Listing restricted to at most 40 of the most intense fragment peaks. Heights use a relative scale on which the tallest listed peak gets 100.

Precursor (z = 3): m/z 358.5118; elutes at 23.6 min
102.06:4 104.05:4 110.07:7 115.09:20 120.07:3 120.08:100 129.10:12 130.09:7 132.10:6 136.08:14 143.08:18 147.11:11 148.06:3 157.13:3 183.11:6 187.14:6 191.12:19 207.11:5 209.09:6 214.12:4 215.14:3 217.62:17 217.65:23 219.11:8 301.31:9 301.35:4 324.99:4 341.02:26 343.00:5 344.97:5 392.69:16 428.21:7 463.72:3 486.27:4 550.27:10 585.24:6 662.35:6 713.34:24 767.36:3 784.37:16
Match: FAAAYCRSGK
Confidence: 99%
Share of listed intensity explained: 64% | Bond coverage: 6 of 9 | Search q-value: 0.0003 | Species: Mus musculus | Precursor neutral mass: 1072.514 Da | Order not shown by the fragments: C6-G9
Assignments: {"120.08": "immonium F", "713.34": "y6", "115.09": "int. AA-CO", "191.12": "a2", "143.08": "int. AA", "784.37": "y7", "392.69": "y7^2", "136.08": "immonium Y", "129.10": "y1-H2O", "147.11": "y1", "550.27": "y5", "219.11": "b2", "130.09": "y1-NH3", "428.21": "y8^2", "214.12": "int. AAA", "463.72": "y9^2"}

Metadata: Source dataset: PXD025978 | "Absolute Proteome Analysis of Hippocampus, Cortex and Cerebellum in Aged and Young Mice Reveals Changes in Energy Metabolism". The sample analysed here came from Mus musculus. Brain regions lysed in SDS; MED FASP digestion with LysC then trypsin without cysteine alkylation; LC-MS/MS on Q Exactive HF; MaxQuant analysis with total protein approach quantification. Conditions of this sample: strain: C57BL/10J; extract: SDS lysate, MED FASP LysC and trypsin digest. Peptides were generated by digestion with trypsin. Measured on Q Exactive HF (HCD).